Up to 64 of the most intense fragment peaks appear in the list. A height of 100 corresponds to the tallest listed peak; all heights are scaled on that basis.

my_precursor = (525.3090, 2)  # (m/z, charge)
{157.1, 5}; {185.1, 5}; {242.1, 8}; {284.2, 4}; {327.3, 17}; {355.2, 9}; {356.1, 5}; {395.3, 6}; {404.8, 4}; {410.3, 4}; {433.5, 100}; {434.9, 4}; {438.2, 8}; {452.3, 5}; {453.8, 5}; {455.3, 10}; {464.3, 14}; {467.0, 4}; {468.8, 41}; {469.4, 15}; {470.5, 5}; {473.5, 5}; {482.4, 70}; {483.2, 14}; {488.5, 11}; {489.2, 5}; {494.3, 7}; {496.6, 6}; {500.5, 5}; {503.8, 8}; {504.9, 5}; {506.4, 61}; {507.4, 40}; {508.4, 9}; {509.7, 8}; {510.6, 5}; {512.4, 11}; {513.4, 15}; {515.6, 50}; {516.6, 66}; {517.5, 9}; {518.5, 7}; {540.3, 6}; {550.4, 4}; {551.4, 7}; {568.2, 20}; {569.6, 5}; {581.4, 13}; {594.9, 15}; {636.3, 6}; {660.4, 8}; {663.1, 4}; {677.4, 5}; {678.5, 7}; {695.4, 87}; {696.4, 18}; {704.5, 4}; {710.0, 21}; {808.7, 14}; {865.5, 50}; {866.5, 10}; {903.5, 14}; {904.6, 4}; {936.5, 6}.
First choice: IAGINVPTHK
Match confidence: 99%
PTMs: none; Molecular formula: C47H80N14O13; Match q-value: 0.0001; Neutral mass: 1048.603 Da; Stretches of unproven order: P7-T8
Annotated peaks:
a2 157.1
b2 185.1
b3 242.1
y2 284.2
a4 327.3
b4 355.2
y7++ 404.8
y8++ 433.5
y4-H2O 464.3
y9++ 468.8
b5 469.4
b5 13C 470.5
y4 482.4
y4 13C 483.2
p-H2O++ 516.6
a6 540.3
b6-H2O 550.4
b6-NH3 551.4
b6 568.2
y5 581.4
y6-H2O 677.4
y6-NH3 678.5
y6 695.4
y6 13C 696.4
y7 808.7
y8 865.5
y8 13C 866.5
b9 903.5
b9 13C 904.6
y9 936.5

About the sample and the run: The study's record names Bathymodiolus thermophilus and Bathymodiolus azoricus. Recorded for this sample: material: gill tissue. Digestion: trypsin. MS2 resolution: low (0.5 m/z tolerance).